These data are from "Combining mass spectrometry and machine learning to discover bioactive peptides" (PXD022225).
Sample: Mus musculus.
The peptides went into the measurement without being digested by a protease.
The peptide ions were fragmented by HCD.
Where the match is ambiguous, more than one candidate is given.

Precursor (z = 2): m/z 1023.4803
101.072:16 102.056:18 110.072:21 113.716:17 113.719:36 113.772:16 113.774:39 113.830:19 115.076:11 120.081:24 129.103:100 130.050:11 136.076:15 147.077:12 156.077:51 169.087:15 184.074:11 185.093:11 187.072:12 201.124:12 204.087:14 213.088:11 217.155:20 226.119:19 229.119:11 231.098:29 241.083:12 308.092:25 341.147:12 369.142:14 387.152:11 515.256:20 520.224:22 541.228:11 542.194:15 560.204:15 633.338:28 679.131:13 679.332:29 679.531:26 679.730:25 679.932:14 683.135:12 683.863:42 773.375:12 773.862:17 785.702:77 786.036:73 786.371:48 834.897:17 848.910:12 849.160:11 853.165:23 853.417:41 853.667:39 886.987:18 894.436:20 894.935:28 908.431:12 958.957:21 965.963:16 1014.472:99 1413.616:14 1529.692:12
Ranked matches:
1. EEQLGPEESREEVRFPD, probability 90%
Mods: none
Elemental formula: C86H132N24O34
Monoisotopic mass: 2044.9338 Da
Explained intensity: 28%
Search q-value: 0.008
Peaks accounted for: 101.072: Q immonium; 102.056: a1; 120.081: F immonium; 213.088: y2-18; 231.098: y2; 241.083: b2-18; 369.142: b3-18; 387.152: b3; 515.256: y8-18^2; 633.338: y5; 773.862: y13^2; 834.897: b14^2; 894.436: y15^2; 894.935: y15^2 M+1; 908.431: b15^2; 958.957: y16^2; 1014.472: prec-18^2; 1413.616: b12; 1529.692: y13-17